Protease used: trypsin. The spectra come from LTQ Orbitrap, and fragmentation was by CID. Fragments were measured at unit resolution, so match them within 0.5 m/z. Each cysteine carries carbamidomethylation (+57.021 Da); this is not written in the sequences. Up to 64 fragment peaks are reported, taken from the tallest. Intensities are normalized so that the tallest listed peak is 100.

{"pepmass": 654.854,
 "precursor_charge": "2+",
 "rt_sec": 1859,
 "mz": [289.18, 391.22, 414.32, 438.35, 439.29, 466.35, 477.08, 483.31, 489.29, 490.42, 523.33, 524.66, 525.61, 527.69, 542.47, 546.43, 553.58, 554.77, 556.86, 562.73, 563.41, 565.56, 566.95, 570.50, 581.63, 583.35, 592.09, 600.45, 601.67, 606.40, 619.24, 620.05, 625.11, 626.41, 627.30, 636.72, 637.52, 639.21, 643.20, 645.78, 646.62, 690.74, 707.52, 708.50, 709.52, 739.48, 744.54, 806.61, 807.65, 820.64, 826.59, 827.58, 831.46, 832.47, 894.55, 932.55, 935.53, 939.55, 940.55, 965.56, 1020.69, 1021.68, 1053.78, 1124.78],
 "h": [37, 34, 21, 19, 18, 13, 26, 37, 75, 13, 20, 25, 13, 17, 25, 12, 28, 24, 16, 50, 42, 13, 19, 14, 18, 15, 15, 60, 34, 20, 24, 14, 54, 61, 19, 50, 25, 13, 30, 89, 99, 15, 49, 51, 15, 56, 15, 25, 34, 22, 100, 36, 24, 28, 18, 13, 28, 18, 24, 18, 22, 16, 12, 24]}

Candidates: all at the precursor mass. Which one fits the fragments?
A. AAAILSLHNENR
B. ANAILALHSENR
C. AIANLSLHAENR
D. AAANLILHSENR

AIANLSLHAENR, labeled C. Matches among the b and y ions: 6 for A, 8 for B, 15 for C and 5 for D.

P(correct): 99%
Labelled peaks:
m/z 826.59: y7
m/z 645.78: prec-H2O 2+
m/z 489.29: y4
m/z 626.41: y5
m/z 739.48: y6
m/z 562.73: y10 2+
m/z 483.31: b5
m/z 289.18: y2
m/z 827.58: y7 isotope
m/z 1124.78: y10
m/z 820.64: b8
m/z 1020.69: b10
m/z 627.30: y5 isotope
m/z 939.55: y8
m/z 1021.68: b10 isotope
m/z 570.50: b6
m/z 490.42: y4 isotope
m/z 466.35: b5-NH3